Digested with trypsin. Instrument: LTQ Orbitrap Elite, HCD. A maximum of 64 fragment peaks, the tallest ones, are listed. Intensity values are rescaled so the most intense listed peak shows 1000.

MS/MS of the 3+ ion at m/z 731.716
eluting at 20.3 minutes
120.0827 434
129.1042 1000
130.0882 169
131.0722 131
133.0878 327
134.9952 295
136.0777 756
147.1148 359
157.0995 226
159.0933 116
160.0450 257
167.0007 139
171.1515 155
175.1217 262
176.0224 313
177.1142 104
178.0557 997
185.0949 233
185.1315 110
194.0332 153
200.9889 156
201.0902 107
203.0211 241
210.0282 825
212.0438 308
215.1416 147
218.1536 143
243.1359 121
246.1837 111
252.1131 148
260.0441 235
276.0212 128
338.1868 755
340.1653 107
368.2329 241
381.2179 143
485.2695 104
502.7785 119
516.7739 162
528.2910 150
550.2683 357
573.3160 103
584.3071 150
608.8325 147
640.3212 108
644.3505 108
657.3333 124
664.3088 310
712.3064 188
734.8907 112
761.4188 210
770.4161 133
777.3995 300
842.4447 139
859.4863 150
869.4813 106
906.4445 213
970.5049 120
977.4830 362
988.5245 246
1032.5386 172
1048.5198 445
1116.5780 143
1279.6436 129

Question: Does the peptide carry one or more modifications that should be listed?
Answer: No, there is none to report.

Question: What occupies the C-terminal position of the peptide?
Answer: Arginine (R).

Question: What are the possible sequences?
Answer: FKHLATGNYLAAELNPDYR
Posterior probability: 90%
Also possible: nothing close

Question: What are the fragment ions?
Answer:
120.08 → immonium F
136.08 → immonium Y
175.12 → y1
338.19 → y2
516.77 → b9++
550.27 → y4
573.32 → b10++
608.83 → b11++
644.35 → b12++
664.31 → y5
777.40 → y6
869.48 → b8
906.44 → y7
977.48 → y8
1032.54 → b9
1048.52 → y9
Likely also present: HNKELQTMLKPGGQVDGDEALEFYAK, 4+, precursor 730.37. Ions: y1 147.11, y2 218.15, b2 252.11, y3 381.22, y4 528.29, y5 657.33, y6 770.42, y8 970.50